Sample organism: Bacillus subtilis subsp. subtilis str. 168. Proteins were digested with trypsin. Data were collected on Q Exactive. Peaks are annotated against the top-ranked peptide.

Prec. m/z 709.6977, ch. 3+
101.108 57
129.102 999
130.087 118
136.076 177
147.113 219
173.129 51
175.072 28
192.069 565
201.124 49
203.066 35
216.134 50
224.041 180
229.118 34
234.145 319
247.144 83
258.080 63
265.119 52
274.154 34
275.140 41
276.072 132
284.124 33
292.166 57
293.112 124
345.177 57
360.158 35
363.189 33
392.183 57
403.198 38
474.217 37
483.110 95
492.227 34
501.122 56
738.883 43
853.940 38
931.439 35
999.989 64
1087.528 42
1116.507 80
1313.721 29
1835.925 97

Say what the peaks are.
147.113: y(1) +K | 234.145: y(2) +S | 363.189: y(3) +E | 492.227: y(4) +E | 931.439: y(8) | 1087.528: y(9) +R | 1313.721: y(11) +II | 738.883: y(12)++ +Y | 853.940: y(14)++ +VM | 1835.925: y(15) +E | 999.989: y(16)++ +Y | 292.166: b(2) +KY | 129.102: y(1)-H2O | 130.087: y(1)-NH3 | 216.134: y(2)-H2O | 345.177: y(3)-H2O | 474.217: y(4)-H2O | 274.154: b(2)-H2O | 275.140: b(2)-NH3 | 403.198: b(3)-H2O | 101.108: a(1) | 360.158: EVM internal | 392.183: YEV internal | 136.076: Y immonium

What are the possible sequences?
KYEVMYIIRPNIDEESK
Confidence in the match: 99%

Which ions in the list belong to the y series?
y1, y2, y3, y4, y8, y9, y11, y12, y14, y15 and y16.